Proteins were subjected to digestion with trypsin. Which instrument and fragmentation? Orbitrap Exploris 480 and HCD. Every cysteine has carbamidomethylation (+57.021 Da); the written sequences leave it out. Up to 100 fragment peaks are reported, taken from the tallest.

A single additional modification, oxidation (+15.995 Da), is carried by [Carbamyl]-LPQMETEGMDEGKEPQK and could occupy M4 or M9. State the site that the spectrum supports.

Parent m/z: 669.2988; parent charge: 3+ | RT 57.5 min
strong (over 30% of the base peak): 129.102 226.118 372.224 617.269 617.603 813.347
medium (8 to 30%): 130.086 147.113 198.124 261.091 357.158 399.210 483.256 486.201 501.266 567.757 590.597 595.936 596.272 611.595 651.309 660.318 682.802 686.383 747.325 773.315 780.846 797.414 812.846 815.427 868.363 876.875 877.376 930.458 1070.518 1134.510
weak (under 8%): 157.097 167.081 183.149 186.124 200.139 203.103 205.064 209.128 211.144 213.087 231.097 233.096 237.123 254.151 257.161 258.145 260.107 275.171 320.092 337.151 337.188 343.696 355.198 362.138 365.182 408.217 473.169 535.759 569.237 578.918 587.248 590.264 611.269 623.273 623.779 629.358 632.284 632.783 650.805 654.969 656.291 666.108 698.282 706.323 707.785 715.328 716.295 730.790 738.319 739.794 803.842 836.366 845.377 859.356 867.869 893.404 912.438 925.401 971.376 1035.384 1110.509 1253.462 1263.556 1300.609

Localization to M9 is in line with y10^2+ at 567.757, y12^2+ at 682.802 and y13^2+ at 747.325; localization to M4 is not. M9 is the modified position, so the peptide reads [Carbamyl]-LPQMETEGM[Oxidation]DEGKEPQK.

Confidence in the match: probable
Ions assigned: 147.113 y1, 275.171 y2, 372.224 y3, 501.266 y4, 629.358 y5, 686.383 y6, 343.696 y6^2+, 815.427 y7, 408.217 y7^2+, 930.458 y8, 1134.510 y10, 567.757 y10^2+, 1263.556 y11, 632.284 y11^2+, 682.802 y12^2+, 747.325 y13^2+, 812.846 y14^2+, 876.875 y15^2+, 925.401 y16^2+, 617.269 y16^3+, 157.097 b1, 254.151 b2, 130.086 y1-NH3, 257.161 y2-H2O, 258.145 y2-NH3, 355.198 y3-NH3, 483.256 y4-H2O, 797.414 y7-H2O, 399.210 y7-H2O^2+, 912.438 y8-H2O, 1070.518 y10-CH4SO, 535.759 y10-CH4SO^2+, 623.273 y11-H2O^2+, 1300.609 y12-CH4SO, 650.805 y12-CH4SO^2+, 715.328 y13-CH4SO^2+, 738.319 y13-H2O^2+, 780.846 y14-CH4SO^2+, 803.842 y14-H2O^2+, 867.869 y15-H2O^2+, 868.363 y15-NH3^2+, 893.404 y16-CH4SO^2+, 365.182 b3-NH3, 129.102 a1, 186.124 internal GK, 198.124 internal PQ-CO, 203.103 internal ET-CO, 205.064 internal GM[Oxidation], 213.087 internal ET-H2O, 226.118 internal PQ, 231.097 internal ET, 233.096 internal ME-CO, 260.107 internal QM, 261.091 internal ME, 320.092 internal GM[Oxidation]D, 357.158 internal PQM, 362.138 internal MET, 486.201 internal PQME, 587.248 internal PQMET, 716.295 internal PQMETE, 617.603 y16^3+ isotope, 623.779 y11-H2O^2+ isotope, 632.783 y11^2+ isotope, 651.309 y12-CH4SO^2+ isotope, 813.347 y14^2+ isotope, 877.376 y15^2+ isotope